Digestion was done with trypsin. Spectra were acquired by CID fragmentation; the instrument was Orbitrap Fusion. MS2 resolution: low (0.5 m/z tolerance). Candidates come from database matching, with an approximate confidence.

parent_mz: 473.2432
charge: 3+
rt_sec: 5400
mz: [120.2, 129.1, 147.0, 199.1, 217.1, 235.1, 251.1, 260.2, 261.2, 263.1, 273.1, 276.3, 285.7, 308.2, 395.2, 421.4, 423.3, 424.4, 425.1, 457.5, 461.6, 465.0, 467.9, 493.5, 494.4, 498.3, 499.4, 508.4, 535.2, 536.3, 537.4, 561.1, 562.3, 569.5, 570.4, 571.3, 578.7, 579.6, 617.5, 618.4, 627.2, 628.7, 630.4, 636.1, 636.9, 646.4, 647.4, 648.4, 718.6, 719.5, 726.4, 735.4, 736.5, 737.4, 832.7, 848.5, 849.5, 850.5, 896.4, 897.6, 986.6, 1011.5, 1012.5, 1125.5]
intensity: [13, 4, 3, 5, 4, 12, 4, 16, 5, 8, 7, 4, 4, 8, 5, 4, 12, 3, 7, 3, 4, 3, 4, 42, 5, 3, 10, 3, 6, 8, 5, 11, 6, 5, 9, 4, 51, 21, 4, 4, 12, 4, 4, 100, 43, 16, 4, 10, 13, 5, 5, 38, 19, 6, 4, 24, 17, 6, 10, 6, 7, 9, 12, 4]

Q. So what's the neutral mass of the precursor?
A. Taking the proton mass 1.00728 off the m/z and then multiplying by 3 gives 1416.708 Da.

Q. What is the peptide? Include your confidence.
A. FDGLHISLC[+57.0215]DLK [99%]

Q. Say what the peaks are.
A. 147.0 [y1], 235.1 [a2], 260.2 [y2], 263.1 [b2], 285.7 [b5++], 493.5 [y8++], 535.2 [y4], 570.4 [b5], 571.3 [b5 iso1], 578.7 [y10++], 630.4 [y5-H2O], 636.1 [y11++], 648.4 [y5], 735.4 [y6], 736.5 [y6 iso1], 848.5 [y7], 849.5 [y7 iso1]

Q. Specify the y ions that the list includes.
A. y1, y2, y4, y5, y6, y7, y8, y10 and y11.

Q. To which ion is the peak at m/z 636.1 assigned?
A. The annotation at m/z 636.1 is y11++, which stands for the last 11 residues (DGLHISLCDLK), charge 2+.

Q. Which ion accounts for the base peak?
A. mz=636.1; ion=y11++; description=the last 11 residues (DGLHISLCDLK), charge 2+

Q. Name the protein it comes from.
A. E3 ubiquitin-protein ligase RBBP6 (RBBP6, Q7Z6E9), residues 19 to 30.